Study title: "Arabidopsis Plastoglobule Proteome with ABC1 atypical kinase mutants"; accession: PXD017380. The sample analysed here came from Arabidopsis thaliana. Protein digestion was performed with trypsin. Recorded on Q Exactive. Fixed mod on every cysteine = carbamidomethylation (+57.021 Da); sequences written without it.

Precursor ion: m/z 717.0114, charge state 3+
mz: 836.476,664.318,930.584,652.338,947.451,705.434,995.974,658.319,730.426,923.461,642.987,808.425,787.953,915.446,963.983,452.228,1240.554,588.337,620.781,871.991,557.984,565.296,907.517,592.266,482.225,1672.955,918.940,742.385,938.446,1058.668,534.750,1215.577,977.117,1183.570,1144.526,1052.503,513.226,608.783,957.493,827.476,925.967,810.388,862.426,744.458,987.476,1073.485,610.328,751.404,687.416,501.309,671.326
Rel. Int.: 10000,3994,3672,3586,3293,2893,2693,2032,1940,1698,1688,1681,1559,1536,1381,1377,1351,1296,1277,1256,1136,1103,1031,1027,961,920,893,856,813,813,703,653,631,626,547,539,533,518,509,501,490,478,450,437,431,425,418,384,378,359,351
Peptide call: ASPGNGGVKAEEEDGVSLGTM(+15.99)K - strong
PTMs: oxidation on M21 | Molecular formula: C87H145N25O36S | Intensity explained: 37% | Bonds covered: 9 of 21 | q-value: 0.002 | Observed mass: 2148.012 Da | Cleavage: one end was not made by the enzyme | Residues the ladder does not order: A1-S2, N5-E12, L18-K22
Peaks accounted for: [(501.31, "y5-CH4SO"), (565.30, "y5"), (588.34, "y6-CH4SO"), (652.34, "y6"), (664.32, "y20+++"), (751.40, "y7"), (808.43, "y8"), (915.45, "y19-CH4SO++"), (918.94, "y18++"), (923.46, "y9"), (938.45, "y19-H2O++"), (947.45, "y19++"), (963.98, "y20-CH4SO++"), (987.48, "y20-NH3++"), (995.97, "y20++"), (1052.50, "y10")]